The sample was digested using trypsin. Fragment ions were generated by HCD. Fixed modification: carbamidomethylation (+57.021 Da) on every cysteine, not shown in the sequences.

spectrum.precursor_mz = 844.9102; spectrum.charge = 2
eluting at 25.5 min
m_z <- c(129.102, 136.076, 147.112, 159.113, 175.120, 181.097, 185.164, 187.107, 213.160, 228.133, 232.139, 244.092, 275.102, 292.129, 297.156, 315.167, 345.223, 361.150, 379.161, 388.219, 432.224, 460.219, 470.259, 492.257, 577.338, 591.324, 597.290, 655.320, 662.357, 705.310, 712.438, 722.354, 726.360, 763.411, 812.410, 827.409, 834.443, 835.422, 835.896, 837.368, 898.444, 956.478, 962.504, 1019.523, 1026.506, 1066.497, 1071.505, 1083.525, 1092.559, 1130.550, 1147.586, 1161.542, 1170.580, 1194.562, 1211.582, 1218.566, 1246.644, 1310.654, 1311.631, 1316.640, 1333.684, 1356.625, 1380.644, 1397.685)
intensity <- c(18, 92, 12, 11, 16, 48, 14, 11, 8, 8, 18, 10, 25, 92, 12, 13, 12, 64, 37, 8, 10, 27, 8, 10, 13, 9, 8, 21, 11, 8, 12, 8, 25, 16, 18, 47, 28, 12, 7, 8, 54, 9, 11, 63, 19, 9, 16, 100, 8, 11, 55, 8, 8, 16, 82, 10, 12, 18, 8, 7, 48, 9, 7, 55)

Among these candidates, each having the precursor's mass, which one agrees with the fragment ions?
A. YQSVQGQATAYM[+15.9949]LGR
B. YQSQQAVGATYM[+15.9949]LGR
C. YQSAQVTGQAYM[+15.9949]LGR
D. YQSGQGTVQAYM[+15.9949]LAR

Candidate A.

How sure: very high, 99%
Annotation:
ion	m/z
y10	1083.53
b2	292.13
immonium Y	136.08
y11	1211.58
b3-H2O	361.15
y10-CH4SO	1019.52
y11-CH4SO	1147.59
y13	1397.69
y8	898.44
y13-CH4SO	1333.68
y7	827.41
b3	379.16
y8-CH4SO	834.44
b4-H2O	460.22
b2-NH3	275.10
y6	726.36
y5	655.32
y9	1026.51
y12	1310.65
y2	232.14
y1	175.12
y11-NH3	1194.56
y7-CH4SO	763.41
int. QSV	315.17
int. QSV-H2O	297.16
y3	345.22
int. SV-CO	159.11
y9-CH4SO	962.50
int. SV	187.11
y4	492.26
y5-CH4SO	591.32
y10-NH3	1066.50
y11-H2O++	597.29
int. VQ	228.13
y13-NH3	1380.64
prec-H2O++	835.90